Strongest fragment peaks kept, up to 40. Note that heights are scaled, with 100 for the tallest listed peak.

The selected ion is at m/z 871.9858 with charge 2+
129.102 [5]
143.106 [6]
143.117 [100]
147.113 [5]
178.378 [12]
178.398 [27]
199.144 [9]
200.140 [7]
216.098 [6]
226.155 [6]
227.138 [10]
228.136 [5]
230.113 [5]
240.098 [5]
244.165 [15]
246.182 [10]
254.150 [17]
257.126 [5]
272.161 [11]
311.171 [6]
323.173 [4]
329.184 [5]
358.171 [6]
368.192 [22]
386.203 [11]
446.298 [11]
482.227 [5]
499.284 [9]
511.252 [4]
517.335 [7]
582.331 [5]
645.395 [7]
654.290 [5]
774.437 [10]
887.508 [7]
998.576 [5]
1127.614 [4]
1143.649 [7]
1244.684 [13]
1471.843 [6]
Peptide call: [+57.0215]-ITNLTQQLEQASIVK (0.70); or something unlisted (0.30)
Neutral mass: 1741.957 Da
Ion assignments:
* 129.102 = y1-H2O
* 143.117 = a1
* 147.113 = y1
* 200.140 = int. NL-CO
* 216.098 = int. TN
* 228.136 = int. NL
* 230.113 = int. TQ
* 244.165 = a2
* 246.182 = y2
* 254.150 = b2-H2O
* 257.126 = int. QQ
* 272.161 = b2
* 311.171 = int. TNL-H2O
* 329.184 = int. TNL
* 358.171 = int. TQQ
* 368.192 = b3-H2O
* 386.203 = b3
* 446.298 = y4
* 499.284 = b4
* 517.335 = y5
* 582.331 = b5-H2O
* 645.395 = y6
* 774.437 = y7
* 1244.684 = y11

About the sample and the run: Sample species: Homo sapiens. Sample details: material: facial skin (microdermabrasion sample). The proteins were cleaved with trypsin. Mass spectrometer Orbitrap Fusion Lumos, fragmentation HCD.